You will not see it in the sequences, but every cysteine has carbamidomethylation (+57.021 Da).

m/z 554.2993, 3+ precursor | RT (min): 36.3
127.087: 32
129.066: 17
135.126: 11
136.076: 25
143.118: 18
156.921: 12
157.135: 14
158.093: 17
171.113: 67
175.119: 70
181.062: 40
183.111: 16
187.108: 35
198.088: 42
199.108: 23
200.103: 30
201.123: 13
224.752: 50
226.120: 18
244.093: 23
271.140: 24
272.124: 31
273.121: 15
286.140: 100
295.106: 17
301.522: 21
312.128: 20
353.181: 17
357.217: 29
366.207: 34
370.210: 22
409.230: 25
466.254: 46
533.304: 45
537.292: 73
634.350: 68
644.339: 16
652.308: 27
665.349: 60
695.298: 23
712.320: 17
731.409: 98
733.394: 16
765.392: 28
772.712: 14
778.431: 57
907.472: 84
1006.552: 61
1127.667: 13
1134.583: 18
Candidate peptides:
  LGDVAAQVEIQAGPHR 0.70
  LGDVAAQVELQAGPHR 0.30
Measured neutral mass: 1659.876 Da
Explained peaks under the best match:
* 129.07 = internal-AG
* 143.12 = a2
* 158.09 = y1-NH3
* 171.11 = b2
* 175.12 = y1
* 200.10 = internal-AQ
* 226.12 = internal-AGP
* 271.14 = internal-AAQ
* 272.12 = internal-GDV
* 286.14 = b3
* 370.21 = internal-VAAQ
* 409.23 = y3
* 466.25 = y4
* 537.29 = y5
* 665.35 = y6
* 765.39 = y15-H2O 2+
* 778.43 = y7
* 907.47 = y8
* 1006.55 = y9
* 1134.58 = y10

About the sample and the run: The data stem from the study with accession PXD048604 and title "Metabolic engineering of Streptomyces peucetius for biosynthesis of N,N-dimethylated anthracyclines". Sample organism: Streptomyces peucetius subsp. caesius. Protease for the digest: trypsin. Peptides were fragmented with HCD and the spectra were recorded on Q Exactive HF.